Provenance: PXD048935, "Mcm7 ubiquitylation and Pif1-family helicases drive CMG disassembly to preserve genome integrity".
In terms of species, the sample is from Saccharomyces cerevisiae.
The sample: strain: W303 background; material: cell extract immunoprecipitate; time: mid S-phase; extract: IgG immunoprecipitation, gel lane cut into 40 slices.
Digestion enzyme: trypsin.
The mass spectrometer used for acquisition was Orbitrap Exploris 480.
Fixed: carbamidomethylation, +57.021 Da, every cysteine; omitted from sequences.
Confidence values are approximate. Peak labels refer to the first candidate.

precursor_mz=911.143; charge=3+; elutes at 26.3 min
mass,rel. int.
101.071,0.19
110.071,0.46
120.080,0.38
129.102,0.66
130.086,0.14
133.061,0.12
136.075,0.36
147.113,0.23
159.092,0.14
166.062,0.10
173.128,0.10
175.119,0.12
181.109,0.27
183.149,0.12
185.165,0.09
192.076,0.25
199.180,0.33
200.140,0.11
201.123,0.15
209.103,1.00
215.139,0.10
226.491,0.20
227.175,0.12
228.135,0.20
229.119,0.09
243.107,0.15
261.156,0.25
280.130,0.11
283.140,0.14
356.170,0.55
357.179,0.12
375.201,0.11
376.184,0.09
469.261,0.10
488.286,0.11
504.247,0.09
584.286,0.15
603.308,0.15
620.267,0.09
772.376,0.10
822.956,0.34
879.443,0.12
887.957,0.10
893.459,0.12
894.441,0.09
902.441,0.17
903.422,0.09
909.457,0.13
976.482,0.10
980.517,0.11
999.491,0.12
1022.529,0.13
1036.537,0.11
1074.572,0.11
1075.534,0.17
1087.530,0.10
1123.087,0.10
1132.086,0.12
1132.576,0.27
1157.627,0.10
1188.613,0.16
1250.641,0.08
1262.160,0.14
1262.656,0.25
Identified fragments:
101.071 imm Q
110.071 imm H
120.080 imm F
129.102 y1-18
130.086 y1-17
136.075 imm Y
147.113 y1
181.109 a2
200.140 internal-LN-28
201.123 internal-ID-28
209.103 b2
228.135 internal-LN
229.119 internal-ID
261.156 y2
356.170 b3
357.179 internal-DLQ
375.201 y3
376.184 internal-FID
469.261 b4
488.286 y4
504.247 internal-DLQF
584.286 b5
603.308 y5
822.956 y15^2
879.443 b15-17^2
887.957 b15^2
1074.572 y19^2
1087.530 b9
1123.087 y20-18^2
1132.086 y20^2
1188.613 y21^2
1262.160 y22^2
1262.656 y22^2+i
Ranking:
1. AHFIDLQFDPLRGTYIAAVDLNNK, 0.90
Theoretical neutral mass: 2730.4129 Da | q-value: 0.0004 | Protein match: DNA polymerase alpha-binding protein (CTF4, Q01454) | Protein positions: 276-299 | Taxon: Saccharomyces cerevisiae | Observed mass: 2730.407 Da | Residues whose order the peaks leave open: A1-H2, L6-D9, P10-Y15, I16-V19